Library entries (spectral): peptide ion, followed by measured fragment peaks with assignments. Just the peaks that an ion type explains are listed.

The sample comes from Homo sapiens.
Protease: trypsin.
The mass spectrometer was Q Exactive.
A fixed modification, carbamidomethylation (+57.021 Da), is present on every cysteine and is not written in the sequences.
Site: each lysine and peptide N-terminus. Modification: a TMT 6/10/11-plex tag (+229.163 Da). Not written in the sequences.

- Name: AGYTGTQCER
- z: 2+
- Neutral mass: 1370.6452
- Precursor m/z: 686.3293
mz | relative abundance | ion
112.086 | 5 | immonium R-NH3
133.043 | 6 | immonium C(cam)
136.075 | 7 | immonium Y
158.092 | 9 | y1-NH3
159.076 | 4 | int. TG
175.119 | 31 | y1
230.113 | 3 | int. TQ
230.170 | 91 | cleaved tag
262.085 | 5 | int. CE-CO
272.069 | 5 | int. CE-H2O
273.212 | 13 | a1
290.080 | 5 | int. CE
301.207 | 14 | b1
304.161 | 6 | y2
330.233 | 5 | a2
358.228 | 12 | b2
447.165 | 9 | y3-NH3
464.191 | 4 | y3
493.297 | 14 | a3
521.291 | 17 | b3
622.338 | 100 | b4
679.359 | 13 | b5
750.318 | 8 | y6
752.410 | 7 | a6
762.399 | 5 | b6-H2O
780.408 | 10 | b6
851.364 | 7 | y7
880.472 | 4 | a7
908.466 | 10 | b7
1071.453 | 10 | y9
Assignment confidence: very strong

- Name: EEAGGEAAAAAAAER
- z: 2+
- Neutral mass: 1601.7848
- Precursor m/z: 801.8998
mz | relative abundance | ion
112.086 | 8 | immonium R-NH3
115.086 | 17 | int. AA-CO
143.081 | 21 | int. AA
158.092 | 15 | y1-NH3
173.091 | 8 | int. EA-CO
175.118 | 91 | y1
201.086 | 18 | int. EA
214.118 | 24 | int. AAA
230.170 | 100 | cleaved tag
244.092 | 7 | int. GGE
285.155 | 14 | int. AAAA
287.134 | 9 | y2-NH3
315.129 | 8 | int. EAGG
331.217 | 48 | a1
358.170 | 11 | y3-NH3
359.212 | 68 | b1
375.197 | 10 | y3
429.208 | 9 | y4-NH3
446.235 | 11 | y4
460.259 | 36 | a2
488.254 | 63 | b2
500.245 | 7 | y5-NH3
517.271 | 10 | y5
531.295 | 10 | a3
559.291 | 21 | b3
588.310 | 11 | y6
616.312 | 18 | b4
659.345 | 12 | y7
673.334 | 20 | b5
730.380 | 13 | y8
873.412 | 57 | b7
944.448 | 43 | b8
987.485 | 14 | y11
1015.486 | 32 | b9
1044.505 | 31 | y12
1086.522 | 19 | b10
1115.539 | 48 | y13
1157.564 | 14 | b11
1226.571 | 8 | y14-H2O
1244.583 | 32 | y14
Assignment confidence: very strong

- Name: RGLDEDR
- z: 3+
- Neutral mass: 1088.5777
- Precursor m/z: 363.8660
mz | relative abundance | ion
112.087 | 25 | immonium R-NH3
157.108 | 4 | y1-H2O
158.092 | 23 | y1-NH3
175.119 | 100 | y1
193.639 | 13 | b1 2+
217.081 | 7 | int. DE-CO
222.150 | 6 | b2 2+
230.170 | 40 | cleaved tag
245.076 | 8 | int. DE
273.119 | 12 | y2-NH3
290.145 | 25 | y2
336.205 | 49 | b4 2+
400.727 | 5 | b5 2+
401.177 | 11 | y3-H2O
419.188 | 26 | y3
426.265 | 45 | b2-NH3
458.240 | 7 | b6 2+
534.214 | 23 | y4
539.349 | 11 | b3-NH3
654.375 | 13 | b4-NH3
704.318 | 13 | y6
Assignment confidence: very strong